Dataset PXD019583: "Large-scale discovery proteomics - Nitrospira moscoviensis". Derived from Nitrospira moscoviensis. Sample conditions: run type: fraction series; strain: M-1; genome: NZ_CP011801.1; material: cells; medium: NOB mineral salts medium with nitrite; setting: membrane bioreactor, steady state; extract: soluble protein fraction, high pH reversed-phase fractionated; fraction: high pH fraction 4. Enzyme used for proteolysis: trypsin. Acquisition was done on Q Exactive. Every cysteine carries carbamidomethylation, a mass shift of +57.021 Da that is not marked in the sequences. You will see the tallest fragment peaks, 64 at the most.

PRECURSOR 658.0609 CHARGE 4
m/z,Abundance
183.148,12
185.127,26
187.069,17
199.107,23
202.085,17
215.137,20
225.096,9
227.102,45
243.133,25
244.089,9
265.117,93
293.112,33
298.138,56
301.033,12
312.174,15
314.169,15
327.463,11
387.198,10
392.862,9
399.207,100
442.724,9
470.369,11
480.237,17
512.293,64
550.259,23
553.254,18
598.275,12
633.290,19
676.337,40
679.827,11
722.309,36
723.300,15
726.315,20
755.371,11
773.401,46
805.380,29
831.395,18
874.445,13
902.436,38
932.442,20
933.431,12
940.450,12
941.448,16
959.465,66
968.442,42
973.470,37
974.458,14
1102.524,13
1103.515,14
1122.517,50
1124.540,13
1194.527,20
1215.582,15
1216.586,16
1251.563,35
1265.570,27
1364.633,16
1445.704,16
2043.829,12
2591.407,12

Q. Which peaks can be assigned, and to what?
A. 185.127 = int(AI); 187.069 = int(GE); 199.107 = int(EP-CO); 215.137 = int(IE-CO); 225.096 = int(SH); 227.102 = int(EP); 243.133 = int(IE); 244.089 = int(EN); 265.117 = a2; 293.112 = b2; 298.138 = int(PEA); 312.174 = y2; 314.169 = int(EAI); 387.198 = y6(2+); 399.207 = y3; 442.724 = y7-H2O(2+); 480.237 = y8(2+); 512.293 = y4; 553.254 = y9-NH3(2+); 633.290 = b10(2+); 726.315 = b5; 773.401 = y6; 831.395 = y14(2+); 902.436 = y7; 940.450 = a7; 941.448 = y8-H2O; 959.465 = y8; 968.442 = b7; 1103.515 = y18-NH3(2+); 1122.517 = y9; 1194.527 = b9; 1251.563 = y10; 1265.570 = b10; 1364.633 = y11

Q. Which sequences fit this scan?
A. {"YENYRIEPEAIEYGENFISHR": "99%"}